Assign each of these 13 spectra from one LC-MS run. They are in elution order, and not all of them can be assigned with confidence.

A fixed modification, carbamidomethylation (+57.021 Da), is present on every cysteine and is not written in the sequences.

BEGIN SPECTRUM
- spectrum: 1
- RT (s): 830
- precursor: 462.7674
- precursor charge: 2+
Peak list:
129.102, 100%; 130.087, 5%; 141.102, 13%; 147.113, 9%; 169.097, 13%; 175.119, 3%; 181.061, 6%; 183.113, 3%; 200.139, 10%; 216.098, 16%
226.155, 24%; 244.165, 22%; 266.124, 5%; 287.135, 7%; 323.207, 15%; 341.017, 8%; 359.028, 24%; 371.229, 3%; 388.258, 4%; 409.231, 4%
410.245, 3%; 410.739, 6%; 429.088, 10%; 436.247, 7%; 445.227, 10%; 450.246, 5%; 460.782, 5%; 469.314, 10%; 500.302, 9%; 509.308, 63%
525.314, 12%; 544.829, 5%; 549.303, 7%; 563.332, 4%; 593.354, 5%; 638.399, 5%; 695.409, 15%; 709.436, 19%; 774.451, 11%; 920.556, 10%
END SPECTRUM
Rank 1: SQAIHQLK - 99%
Modifications: none
Calculated mass: 923.5189 Da
Share of listed intensity explained: 36%
Cleavages seen: 5 of 7
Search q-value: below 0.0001
Precursor neutral mass: 923.520 Da
Fragment ions: [(129.102, "y1-H2O"), (130.087, "y1-NH3"), (147.113, "y1"), (216.098, "b2"), (287.135, "b3"), (371.229, "y3-NH3"), (388.258, "y3"), (410.739, "y7-NH3++"), (525.314, "y4"), (638.399, "y5"), (709.436, "y6")]

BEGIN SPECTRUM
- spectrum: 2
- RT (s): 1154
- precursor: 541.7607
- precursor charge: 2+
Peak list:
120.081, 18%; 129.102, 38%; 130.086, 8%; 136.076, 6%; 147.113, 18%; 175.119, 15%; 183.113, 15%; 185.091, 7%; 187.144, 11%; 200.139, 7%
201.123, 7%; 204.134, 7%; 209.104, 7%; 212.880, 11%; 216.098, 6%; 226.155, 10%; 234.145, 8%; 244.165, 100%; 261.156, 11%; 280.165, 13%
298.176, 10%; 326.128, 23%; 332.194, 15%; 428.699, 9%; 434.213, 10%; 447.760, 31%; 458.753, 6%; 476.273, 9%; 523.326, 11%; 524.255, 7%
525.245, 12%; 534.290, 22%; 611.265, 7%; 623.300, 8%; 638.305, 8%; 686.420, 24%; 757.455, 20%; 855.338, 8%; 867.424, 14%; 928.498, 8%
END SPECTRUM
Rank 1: TNPFSSSTNK - 90%
Modifications: none
Calculated mass: 1081.5040 Da
Share of listed intensity explained: 22%
Cleavages seen: 4 of 9
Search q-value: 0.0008
Precursor neutral mass: 1081.507 Da
Fragment ions: [(120.081, "immonium F"), (129.102, "y1-H2O"), (130.086, "y1-NH3"), (147.113, "y1"), (216.098, "b2"), (261.156, "y2"), (434.213, "y8++"), (623.300, "y6"), (867.424, "y8")]
Further peaks fit a co-eluting peptide: MGHAGAIIAGGK [z=2] - y2 204.134, b3 326.128, y4 332.194, b7 638.305, y8 686.420, y9 757.455

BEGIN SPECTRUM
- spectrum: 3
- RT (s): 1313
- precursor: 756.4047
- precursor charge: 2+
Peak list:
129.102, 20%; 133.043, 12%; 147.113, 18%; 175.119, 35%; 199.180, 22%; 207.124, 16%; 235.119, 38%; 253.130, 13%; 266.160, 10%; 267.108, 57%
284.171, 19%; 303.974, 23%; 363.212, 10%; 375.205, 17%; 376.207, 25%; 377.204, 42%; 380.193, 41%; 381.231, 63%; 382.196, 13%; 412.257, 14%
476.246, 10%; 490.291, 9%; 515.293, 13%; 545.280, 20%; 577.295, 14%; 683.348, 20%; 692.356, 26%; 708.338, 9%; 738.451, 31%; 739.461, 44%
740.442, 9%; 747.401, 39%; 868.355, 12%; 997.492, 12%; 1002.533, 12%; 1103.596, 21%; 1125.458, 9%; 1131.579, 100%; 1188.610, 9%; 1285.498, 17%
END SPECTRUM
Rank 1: ASLSRPLNYEPHK - 90%
Modifications: none
Calculated mass: 1510.7892 Da
Share of listed intensity explained: 28%
Cleavages seen: 5 of 12
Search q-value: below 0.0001
Precursor neutral mass: 1510.795 Da
Fragment ions: [(129.102, "y1-H2O"), (147.113, "y1"), (266.160, "y2-H2O"), (284.171, "y2"), (363.212, "y3-H2O"), (515.293, "b5"), (683.348, "b12++"), (747.401, "parent-H2O++"), (1002.533, "b9"), (1131.579, "b10")]
Further peaks fit a co-eluting peptide: ILCEQCMTSNQK [z=2] - y4 476.246, y5 577.295, y6 708.338, y9 1125.458, y10 1285.498

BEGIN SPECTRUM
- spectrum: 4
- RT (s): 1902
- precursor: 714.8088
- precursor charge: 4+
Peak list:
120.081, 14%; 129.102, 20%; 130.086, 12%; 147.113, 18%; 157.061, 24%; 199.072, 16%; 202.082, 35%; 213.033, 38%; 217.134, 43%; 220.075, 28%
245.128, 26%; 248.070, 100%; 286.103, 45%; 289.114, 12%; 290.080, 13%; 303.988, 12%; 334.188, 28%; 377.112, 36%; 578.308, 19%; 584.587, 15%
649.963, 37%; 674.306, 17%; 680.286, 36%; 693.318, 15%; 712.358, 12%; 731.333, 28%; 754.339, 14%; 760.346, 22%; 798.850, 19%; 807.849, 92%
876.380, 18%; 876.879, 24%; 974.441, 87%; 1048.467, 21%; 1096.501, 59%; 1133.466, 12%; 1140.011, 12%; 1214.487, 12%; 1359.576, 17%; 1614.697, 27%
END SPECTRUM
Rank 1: SCESNSPFPVHPGTPECCTHEGLEK - 90%
Modifications: only the fixed ones
Calculated mass: 2855.1949 Da
Share of listed intensity explained: 81%
Cleavages seen: 11 of 24
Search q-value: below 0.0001
Precursor neutral mass: 2855.206 Da
Fragment ions: [(120.081, "immonium F"), (129.102, "y1-H2O"), (130.086, "y1-NH3"), (147.113, "y1"), (202.082, "int. SN"), (217.134, "int. PF-CO"), (220.075, "a2"), (245.128, "int. PF"), (248.070, "b2"), (289.114, "int. SNS"), (290.080, "int. CE"), (334.188, "int. PVH"), (377.112, "b3"), (578.308, "int. PFPVH"), (584.587, "y15+++"), (649.963, "y17+++"), (680.286, "y11++"), (712.358, "y6"), (731.333, "y19+++"), (760.346, "y20+++"), (798.850, "y14-H2O++"), (807.849, "y14++"), (876.380, "y15++"), (876.879, "y15++ isotope"), (974.441, "y17++"), (1096.501, "y19++"), (1133.466, "y9"), (1140.011, "y20++"), (1359.576, "y11"), (1614.697, "y14")]

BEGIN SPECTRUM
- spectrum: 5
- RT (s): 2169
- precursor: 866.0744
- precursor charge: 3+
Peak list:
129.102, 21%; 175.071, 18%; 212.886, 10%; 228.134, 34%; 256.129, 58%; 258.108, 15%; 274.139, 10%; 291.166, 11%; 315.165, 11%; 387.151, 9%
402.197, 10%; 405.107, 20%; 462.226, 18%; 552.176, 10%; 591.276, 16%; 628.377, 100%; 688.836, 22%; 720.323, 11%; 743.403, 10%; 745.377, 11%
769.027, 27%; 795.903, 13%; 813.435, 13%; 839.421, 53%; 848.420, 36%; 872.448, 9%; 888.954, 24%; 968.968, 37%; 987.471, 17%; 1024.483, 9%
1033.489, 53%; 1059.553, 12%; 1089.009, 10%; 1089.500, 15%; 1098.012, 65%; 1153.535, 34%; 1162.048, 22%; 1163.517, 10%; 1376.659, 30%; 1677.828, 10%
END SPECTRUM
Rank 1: SSVQEECVSTISSSKDEDPLAATR - 99%
Modifications: only the fixed ones
Calculated mass: 2595.1970 Da
Share of listed intensity explained: 77%
Cleavages seen: 14 of 23
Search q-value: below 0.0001
Precursor neutral mass: 2595.201 Da
Fragment ions: [(175.071, "b2"), (228.134, "int. VQ"), (256.129, "b3-H2O"), (258.108, "int. QE"), (274.139, "b3"), (315.165, "int. SVQ"), (387.151, "int. QEE"), (402.197, "b4"), (628.377, "y6"), (688.836, "y13++"), (743.403, "y7"), (745.377, "y14++"), (795.903, "y15++"), (839.421, "y16++"), (872.448, "y8"), (888.954, "y17++"), (968.968, "y18++"), (987.471, "y9"), (1024.483, "y19-H2O++"), (1033.489, "y19++"), (1089.009, "y20-H2O++"), (1089.500, "y20-NH3++"), (1098.012, "y20++"), (1153.535, "y21-NH3++"), (1162.048, "y21++"), (1376.659, "y13"), (1677.828, "y16")]

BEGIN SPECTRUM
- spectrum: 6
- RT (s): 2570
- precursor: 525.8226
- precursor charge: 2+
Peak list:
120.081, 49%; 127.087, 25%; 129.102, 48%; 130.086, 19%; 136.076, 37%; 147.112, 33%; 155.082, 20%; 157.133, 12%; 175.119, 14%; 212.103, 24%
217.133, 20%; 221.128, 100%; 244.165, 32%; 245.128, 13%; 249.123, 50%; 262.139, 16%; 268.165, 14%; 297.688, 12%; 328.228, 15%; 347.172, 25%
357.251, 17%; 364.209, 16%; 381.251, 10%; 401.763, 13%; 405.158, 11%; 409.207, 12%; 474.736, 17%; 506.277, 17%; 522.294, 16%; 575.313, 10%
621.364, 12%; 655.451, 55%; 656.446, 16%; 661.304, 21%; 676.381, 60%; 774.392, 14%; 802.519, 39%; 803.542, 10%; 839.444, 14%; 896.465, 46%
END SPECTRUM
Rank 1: TFFPVALKK - 90%
Modifications: none
Calculated mass: 1049.6274 Da
Share of listed intensity explained: 44%
Cleavages seen: 3 of 8
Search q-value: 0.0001
Precursor neutral mass: 1049.631 Da
Fragment ions: [(120.081, "immonium F"), (129.102, "y1-H2O"), (130.086, "y1-NH3"), (147.112, "y1"), (221.128, "a2"), (249.123, "b2"), (268.165, "int. PVA"), (328.228, "y6++"), (381.251, "int. PVAL"), (401.763, "y7++"), (655.451, "y6"), (802.519, "y7")]
Further peaks fit a co-eluting peptide: GPGYGIMSIR [z=2] - b2 155.082, y1 175.119, b3 212.103, y4 506.277, y6 676.381, y7 839.444, y8 896.465

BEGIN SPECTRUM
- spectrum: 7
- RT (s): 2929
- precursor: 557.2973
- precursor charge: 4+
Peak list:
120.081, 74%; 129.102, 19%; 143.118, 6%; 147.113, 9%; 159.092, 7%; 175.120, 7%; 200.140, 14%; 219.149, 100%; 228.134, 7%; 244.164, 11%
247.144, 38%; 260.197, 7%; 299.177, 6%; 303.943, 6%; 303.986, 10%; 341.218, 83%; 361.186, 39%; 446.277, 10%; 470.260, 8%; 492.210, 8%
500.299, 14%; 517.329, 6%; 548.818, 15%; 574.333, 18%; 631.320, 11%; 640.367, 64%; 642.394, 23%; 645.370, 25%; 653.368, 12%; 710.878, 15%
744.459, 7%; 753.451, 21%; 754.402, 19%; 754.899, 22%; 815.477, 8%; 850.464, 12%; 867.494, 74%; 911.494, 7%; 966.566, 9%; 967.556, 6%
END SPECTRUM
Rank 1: QTAALLHGTIILDCVNMDLK - 60%
Precursor neutral mass: 2225.160 Da
Fragment ions: [(129.102, "y1-H2O"), (147.113, "y1"), (260.197, "y2"), (754.402, "b14++"), (754.899, "b14++ isotope")]
Further peaks fit a co-eluting peptide: FVNLGIEPPK [z=2] - y2 244.164, b2 247.144, y3 341.218, b3 361.186, y4 470.260, y6 640.367, y7 753.451, y8 867.494, y9 966.566

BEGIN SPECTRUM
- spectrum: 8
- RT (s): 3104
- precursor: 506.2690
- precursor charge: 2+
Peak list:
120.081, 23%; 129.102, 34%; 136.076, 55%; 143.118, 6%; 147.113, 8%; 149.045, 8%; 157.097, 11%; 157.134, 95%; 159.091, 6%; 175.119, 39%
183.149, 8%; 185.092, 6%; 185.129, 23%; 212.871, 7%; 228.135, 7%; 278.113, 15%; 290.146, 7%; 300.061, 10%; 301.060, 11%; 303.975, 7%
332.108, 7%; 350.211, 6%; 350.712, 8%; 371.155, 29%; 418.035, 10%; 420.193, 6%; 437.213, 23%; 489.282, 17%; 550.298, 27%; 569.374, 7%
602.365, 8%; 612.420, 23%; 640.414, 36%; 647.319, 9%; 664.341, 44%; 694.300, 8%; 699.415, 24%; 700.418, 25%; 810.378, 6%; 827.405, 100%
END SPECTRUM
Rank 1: ALYNFDLR - 98%
Modifications: none
Calculated mass: 1010.5185 Da
Share of listed intensity explained: 54%
Cleavages seen: 4 of 7
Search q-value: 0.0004
Precursor neutral mass: 1010.523 Da
Fragment ions: [(120.081, "immonium F"), (136.076, "immonium Y"), (157.134, "a2"), (175.119, "y1"), (185.129, "b2"), (278.113, "int. YN"), (550.298, "y4"), (647.319, "y5-NH3"), (664.341, "y5"), (810.378, "y6-NH3"), (827.405, "y6")]

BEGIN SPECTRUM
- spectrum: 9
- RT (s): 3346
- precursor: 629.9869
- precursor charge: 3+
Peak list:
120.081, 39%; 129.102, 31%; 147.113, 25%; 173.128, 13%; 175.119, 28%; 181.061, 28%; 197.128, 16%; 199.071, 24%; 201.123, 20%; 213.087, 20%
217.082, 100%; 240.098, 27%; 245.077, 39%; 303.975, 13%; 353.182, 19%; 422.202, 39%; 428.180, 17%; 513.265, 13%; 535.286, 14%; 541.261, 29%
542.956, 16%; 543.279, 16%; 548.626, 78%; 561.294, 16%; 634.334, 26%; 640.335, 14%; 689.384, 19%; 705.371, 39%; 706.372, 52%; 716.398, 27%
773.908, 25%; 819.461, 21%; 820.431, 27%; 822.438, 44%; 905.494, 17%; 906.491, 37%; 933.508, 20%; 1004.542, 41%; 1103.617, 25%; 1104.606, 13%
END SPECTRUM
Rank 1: DEPDTNLVALMKEEGVK - 99%
Modifications: none
Calculated mass: 1886.9295 Da
Share of listed intensity explained: 53%
Cleavages seen: 10 of 16
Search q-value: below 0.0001
Precursor neutral mass: 1886.939 Da
Fragment ions: [(129.102, "y1-H2O"), (147.113, "y1"), (217.082, "a2"), (245.077, "b2"), (428.180, "int. PDTN"), (541.261, "int. PDTNL"), (543.279, "y5-H2O"), (548.626, "y15+++"), (561.294, "y5"), (640.335, "int. PDTNLV"), (689.384, "y6"), (716.398, "y13++"), (773.908, "y14++"), (820.431, "y7"), (822.438, "y15++"), (933.508, "y8"), (1004.542, "y9"), (1103.617, "y10")]

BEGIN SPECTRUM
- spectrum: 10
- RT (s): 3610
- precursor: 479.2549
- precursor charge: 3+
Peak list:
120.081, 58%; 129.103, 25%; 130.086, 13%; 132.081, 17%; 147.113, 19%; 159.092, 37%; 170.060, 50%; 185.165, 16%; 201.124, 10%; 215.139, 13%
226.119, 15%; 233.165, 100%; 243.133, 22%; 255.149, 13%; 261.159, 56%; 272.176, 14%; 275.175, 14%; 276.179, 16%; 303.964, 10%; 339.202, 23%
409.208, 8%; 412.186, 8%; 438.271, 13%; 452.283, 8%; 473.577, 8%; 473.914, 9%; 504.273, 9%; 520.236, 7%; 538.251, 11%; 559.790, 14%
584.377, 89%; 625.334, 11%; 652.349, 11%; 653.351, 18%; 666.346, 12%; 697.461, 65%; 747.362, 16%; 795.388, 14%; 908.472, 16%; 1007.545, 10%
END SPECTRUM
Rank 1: WLEVLEKEFDK - 99%
Modifications: none
Calculated mass: 1434.7395 Da
Share of listed intensity explained: 33%
Cleavages seen: 8 of 10
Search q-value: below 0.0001
Precursor neutral mass: 1434.743 Da
Fragment ions: [(120.081, "immonium F"), (129.103, "y1-H2O"), (130.086, "y1-NH3"), (147.113, "y1"), (159.092, "immonium W"), (272.176, "a2"), (409.208, "y3"), (473.577, "parent-NH3+++"), (473.914, "parent-NH3+++ isotope"), (504.273, "y8++"), (520.236, "y4-H2O"), (538.251, "y4"), (559.790, "y9-H2O++"), (625.334, "y10++"), (666.346, "y5"), (795.388, "y6"), (908.472, "y7"), (1007.545, "y8")]

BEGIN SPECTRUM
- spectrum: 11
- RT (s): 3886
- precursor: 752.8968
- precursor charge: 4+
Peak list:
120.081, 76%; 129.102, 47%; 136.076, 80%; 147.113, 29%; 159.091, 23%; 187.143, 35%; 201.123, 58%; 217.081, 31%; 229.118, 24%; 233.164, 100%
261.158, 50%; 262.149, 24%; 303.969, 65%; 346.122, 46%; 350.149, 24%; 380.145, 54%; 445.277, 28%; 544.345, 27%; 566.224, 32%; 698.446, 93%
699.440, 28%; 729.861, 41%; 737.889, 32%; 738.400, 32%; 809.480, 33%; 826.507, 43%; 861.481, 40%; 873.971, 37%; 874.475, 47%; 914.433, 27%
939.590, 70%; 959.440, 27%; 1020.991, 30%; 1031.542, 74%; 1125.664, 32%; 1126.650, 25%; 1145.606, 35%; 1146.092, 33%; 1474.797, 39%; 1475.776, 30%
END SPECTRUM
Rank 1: IFTEDIDISDISGKPGPPPMGFHSPLIK - 90%
Modifications: none
Calculated mass: 3007.5365 Da
Share of listed intensity explained: 38%
Cleavages seen: 7 of 27
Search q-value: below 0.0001
Precursor neutral mass: 3007.558 Da
Fragment ions: [(120.081, "immonium F"), (129.102, "y1-H2O"), (147.113, "y1"), (187.143, "y3++"), (233.164, "a2"), (261.158, "b2"), (346.122, "int. TED"), (737.889, "y14++"), (873.971, "y17++"), (874.475, "y17++ isotope"), (1031.542, "y20++"), (1145.606, "y22++"), (1474.797, "y14")]
Further peaks fit a co-eluting peptide: TDYWLQPEIIVK [z=2] - b2 217.081, b3 380.145, b4 566.224, y6 698.446, y7 826.507, y8 939.590, y9 1125.664

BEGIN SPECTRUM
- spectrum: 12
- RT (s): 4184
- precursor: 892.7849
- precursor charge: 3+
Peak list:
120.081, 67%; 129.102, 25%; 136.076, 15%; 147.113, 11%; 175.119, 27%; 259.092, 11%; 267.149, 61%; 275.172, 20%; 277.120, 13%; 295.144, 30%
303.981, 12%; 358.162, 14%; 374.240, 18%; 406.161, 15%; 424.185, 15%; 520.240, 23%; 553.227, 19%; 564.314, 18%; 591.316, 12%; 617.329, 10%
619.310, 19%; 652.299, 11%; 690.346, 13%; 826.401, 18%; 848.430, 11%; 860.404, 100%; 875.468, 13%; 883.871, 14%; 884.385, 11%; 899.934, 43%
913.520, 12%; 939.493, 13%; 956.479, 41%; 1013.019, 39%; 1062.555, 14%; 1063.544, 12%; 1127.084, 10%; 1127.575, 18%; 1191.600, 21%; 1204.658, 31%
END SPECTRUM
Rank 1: FFEEVLLFEDELHDHGVSSLSVK - 90%
Modifications: none
Calculated mass: 2675.3119 Da
Share of listed intensity explained: 55%
Cleavages seen: 9 of 22
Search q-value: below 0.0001
Precursor neutral mass: 2675.333 Da
Fragment ions: [(120.081, "immonium F"), (129.102, "y1-H2O"), (147.113, "y1"), (259.092, "int. EE"), (267.149, "a2"), (277.120, "int. FE"), (295.144, "b2"), (358.162, "int. EEV"), (406.161, "int. FEE"), (424.185, "b3"), (553.227, "b4"), (652.299, "b5"), (826.401, "y15++"), (899.934, "y16++"), (913.520, "y9"), (956.479, "y17++"), (1013.019, "y18++"), (1062.555, "y19++"), (1127.084, "y20++"), (1191.600, "y21++")]

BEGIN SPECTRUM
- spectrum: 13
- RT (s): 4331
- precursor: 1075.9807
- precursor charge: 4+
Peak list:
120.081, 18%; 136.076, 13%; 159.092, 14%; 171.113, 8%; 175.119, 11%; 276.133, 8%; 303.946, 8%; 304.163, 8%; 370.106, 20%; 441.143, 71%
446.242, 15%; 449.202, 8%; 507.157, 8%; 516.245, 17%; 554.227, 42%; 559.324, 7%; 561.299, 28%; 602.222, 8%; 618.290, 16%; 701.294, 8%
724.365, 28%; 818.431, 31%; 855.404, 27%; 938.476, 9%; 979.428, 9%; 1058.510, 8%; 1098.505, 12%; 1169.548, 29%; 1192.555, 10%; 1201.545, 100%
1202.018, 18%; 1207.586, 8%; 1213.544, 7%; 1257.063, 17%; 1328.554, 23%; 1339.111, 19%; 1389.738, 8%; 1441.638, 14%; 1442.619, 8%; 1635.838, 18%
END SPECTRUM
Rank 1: AVYDYSAADEDEVSFQDGDTIVNVQQIDDGWMYGTVER - 90%
Modifications: none
Calculated mass: 4299.8703 Da
Share of listed intensity explained: 30%
Cleavages seen: 11 of 37
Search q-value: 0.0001
Precursor neutral mass: 4299.894 Da
Fragment ions: [(120.081, "immonium F"), (136.076, "immonium Y"), (159.092, "immonium W"), (171.113, "b2"), (175.119, "y1"), (304.163, "y2"), (449.202, "b4"), (561.299, "y5"), (724.365, "y6"), (855.404, "y7"), (1098.505, "y9"), (1213.544, "y10"), (1328.554, "y11"), (1441.638, "y12")]

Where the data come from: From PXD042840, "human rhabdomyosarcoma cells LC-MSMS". Taxon: Homo sapiens. Peptides were generated by digestion with trypsin. Fragmentation was carried out by HCD, with Q Exactive HF as the instrument.